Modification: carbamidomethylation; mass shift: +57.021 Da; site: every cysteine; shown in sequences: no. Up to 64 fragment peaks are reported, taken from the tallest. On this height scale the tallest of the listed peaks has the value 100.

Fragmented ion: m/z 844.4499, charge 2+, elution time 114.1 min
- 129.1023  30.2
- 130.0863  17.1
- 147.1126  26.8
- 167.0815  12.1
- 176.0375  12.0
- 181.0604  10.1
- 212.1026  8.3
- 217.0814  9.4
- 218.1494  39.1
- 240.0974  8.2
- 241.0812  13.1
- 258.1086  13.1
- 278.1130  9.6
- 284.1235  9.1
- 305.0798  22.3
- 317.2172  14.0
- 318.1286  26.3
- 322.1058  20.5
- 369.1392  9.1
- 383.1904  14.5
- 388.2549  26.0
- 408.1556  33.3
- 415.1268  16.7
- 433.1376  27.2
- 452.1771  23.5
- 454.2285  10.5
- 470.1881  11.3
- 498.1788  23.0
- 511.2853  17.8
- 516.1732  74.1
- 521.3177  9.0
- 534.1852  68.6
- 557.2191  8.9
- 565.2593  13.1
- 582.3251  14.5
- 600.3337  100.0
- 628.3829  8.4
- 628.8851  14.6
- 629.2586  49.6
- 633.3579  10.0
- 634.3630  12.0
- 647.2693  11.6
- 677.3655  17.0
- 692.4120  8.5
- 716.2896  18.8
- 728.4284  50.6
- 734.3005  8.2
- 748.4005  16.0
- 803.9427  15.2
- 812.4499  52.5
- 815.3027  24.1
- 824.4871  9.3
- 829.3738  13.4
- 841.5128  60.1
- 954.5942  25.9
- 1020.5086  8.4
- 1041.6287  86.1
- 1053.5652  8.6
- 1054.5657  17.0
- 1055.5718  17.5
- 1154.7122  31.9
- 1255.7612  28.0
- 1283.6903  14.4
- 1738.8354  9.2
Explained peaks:
129.1023,y1-H2O
130.0863,y1-NH3
147.1126,y1
176.0375,b1
218.1494,y2
240.0974,internal EQ-H2O
241.0812,b2-CH4SO
258.1086,internal EQ
284.1235,internal PDA
305.0798,b2
317.2172,y3
369.1392,b3-CH4SO
383.1904,internal PDAV
388.2549,y4
415.1268,b3-H2O
433.1376,b3
454.2285,internal PDAVA
470.1881,b4-CH4SO
516.1732,b4-H2O
521.3177,y10++
534.1852,b4
582.3251,y6-H2O
600.3337,y6
628.3829,y12++
629.2586,b5-H2O
647.2693,b5
692.4120,y13++
716.2896,b6-H2O
728.4284,y7
734.3005,b6
812.4499,p-CH4SO++
824.4871,y8-NH3
829.3738,b7-H2O
841.5128,y8
954.5942,y9
1041.6287,y10
1154.7122,y11
1255.7612,y12
Rank 1: (+27.99)-M(+15.99)EQTLSIIKPDAVAK
Reliability: very likely
Calculated mass: 1686.8862 Da; Precursor error: -0.6 ppm; Share of listed intensity explained: 72%; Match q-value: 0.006; Measured neutral mass: 1686.885 Da; Residues the ladder does not order: P10-D11

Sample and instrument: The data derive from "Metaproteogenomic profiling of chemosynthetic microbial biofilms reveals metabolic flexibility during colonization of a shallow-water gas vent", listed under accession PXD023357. Sample details: organism: microbial mat metagenome (Epsilon- and Gammaproteobacteria); material: filamentous microbial biofilm; setting: shallow-water marine gas vent, about 3 m depth; extract: total protein, Laemmli buffer and urea, in-gel trypsin digest; method: label-free nanoLC-MS/MS, C18, Q Exactive HF, data-dependent acquisition. Digested with trypsin.